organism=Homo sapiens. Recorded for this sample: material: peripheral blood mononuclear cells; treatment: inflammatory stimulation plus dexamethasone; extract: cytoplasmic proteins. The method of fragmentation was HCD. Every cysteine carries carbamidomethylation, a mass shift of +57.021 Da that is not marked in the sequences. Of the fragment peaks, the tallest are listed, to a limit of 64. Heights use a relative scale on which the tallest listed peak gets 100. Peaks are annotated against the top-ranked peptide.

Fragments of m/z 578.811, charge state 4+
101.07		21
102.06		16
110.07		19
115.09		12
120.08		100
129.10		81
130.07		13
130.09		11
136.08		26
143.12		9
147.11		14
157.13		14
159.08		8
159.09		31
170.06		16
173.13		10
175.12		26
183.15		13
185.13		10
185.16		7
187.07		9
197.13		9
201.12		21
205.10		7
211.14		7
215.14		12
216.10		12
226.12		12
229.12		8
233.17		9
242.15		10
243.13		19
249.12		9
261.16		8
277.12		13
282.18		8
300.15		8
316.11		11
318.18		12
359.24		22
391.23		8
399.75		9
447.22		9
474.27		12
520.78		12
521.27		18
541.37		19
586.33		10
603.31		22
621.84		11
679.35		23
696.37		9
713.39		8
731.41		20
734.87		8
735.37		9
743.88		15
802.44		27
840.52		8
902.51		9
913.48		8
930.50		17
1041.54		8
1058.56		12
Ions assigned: 175.12 [y1], 359.24 [y3], 474.27 [y4], 603.31 [y5], 731.41 [y6], 802.44 [y7], 930.50 [y8], 1058.56 [y9], 586.33 [y10++], 621.84 [y11++], 679.35 [y12++], 743.88 [y13++], 713.39 [b6], 913.48 [y8-NH3], 1041.54 [y9-NH3], 520.78 [y9-H2O++], 521.27 [y9-NH3++], 734.87 [y13-H2O++], 735.37 [y13-NH3++], 226.12 [b2-NH3], 696.37 [b6-NH3], 300.15 [internal DAL], 316.11 [internal EDA], 101.07 [immonium Q], 102.06 [immonium E]
Putative peptide: KNKLNDLEDALQQAKEDLAR, probability 0.99
PTMs: none
Molecular formula: C97H166N30O35
Calculated mass: 2311.2132 Da
Explained intensity: 37%
Protein match: Keratin, type II cytoskeletal 1 (KRT1, P04264)
Location: 441-460
Organism: Homo sapiens
Observed mass: 2311.215 Da
Order not fixed by the main ion series: K1-D6, L18-A19